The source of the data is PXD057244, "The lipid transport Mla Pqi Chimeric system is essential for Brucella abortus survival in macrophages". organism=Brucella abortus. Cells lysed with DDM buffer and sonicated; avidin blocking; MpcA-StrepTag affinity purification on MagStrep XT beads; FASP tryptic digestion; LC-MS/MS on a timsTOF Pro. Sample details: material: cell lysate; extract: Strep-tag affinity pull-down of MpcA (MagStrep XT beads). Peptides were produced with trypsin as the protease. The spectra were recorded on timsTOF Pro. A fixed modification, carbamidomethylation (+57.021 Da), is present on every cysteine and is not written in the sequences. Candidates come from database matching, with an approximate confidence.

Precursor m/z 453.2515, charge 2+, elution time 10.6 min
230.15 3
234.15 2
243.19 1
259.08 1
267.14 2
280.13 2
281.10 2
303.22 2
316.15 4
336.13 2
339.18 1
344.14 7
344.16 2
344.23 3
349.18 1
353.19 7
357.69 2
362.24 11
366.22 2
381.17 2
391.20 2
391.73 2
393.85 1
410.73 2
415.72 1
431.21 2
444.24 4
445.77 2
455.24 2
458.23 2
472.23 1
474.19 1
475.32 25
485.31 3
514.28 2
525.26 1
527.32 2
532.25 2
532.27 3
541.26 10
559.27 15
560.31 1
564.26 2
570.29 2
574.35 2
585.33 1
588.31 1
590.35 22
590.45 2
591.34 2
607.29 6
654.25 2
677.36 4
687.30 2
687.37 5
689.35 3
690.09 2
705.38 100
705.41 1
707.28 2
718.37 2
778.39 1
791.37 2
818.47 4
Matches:
#1 SIDDLKSK | 0.99
Mods: none
Calculated monoisotopic mass: 904.4866 Da
Bond coverage: 6 of 7
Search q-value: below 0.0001
Organism: Brucella abortus
Precursor neutral mass: 904.488 Da
Order taken from the database: S7-K8
Peak labels: 234.15 y(2) | 362.24 y(3) | 475.32 y(4) | 590.35 y(5) | 705.38 y(6) | 353.19 y(6)²⁺ | 818.47 y(7) | 316.15 b(3) | 344.23 y(3)-H2O | 687.37 y(6)-H2O | 444.24 prec-H2O²⁺ | 344.14 IDD internal